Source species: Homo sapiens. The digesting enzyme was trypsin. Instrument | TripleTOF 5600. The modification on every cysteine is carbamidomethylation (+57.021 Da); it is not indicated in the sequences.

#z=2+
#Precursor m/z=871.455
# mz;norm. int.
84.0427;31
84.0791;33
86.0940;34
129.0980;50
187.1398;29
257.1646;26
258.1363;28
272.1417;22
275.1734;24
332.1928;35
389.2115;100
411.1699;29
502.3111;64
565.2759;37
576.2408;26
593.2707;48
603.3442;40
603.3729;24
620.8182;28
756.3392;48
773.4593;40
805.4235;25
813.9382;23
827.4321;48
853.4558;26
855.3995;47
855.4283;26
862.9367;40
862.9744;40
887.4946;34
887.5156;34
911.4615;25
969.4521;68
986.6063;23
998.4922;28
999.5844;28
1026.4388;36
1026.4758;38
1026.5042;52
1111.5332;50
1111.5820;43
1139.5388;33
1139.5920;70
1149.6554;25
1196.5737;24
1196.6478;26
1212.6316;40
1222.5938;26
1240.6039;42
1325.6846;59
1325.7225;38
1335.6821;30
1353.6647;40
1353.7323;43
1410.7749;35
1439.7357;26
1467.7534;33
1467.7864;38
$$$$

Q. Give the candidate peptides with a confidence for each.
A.
- DRSSFYVNGLTLGGQK (0.99)

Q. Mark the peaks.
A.
m/z 86.0940: Imm-L/I
m/z 257.1646: y2-H2O
m/z 275.1734: y2
m/z 332.1928: y3
m/z 389.2115: y4
m/z 565.2759: a5
m/z 576.2408: b5-NH3
m/z 593.2707: b5
m/z 603.3442: y6
m/z 756.3392: b6
m/z 773.4593: y8
m/z 805.4235: y15-NH3(2+)
m/z 813.9382: y15(2+)
m/z 855.3995: b7
m/z 862.9367: parent-NH3(2+)
m/z 887.4946: y9
m/z 969.4521: b8
m/z 1026.4758: b9
m/z 1139.5388: b10
m/z 1222.5938: b11-H2O
m/z 1240.6039: b11
m/z 1325.6846: a12
m/z 1335.6821: b12-H2O
m/z 1353.6647: b12

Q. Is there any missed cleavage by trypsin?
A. missed=1; after R2.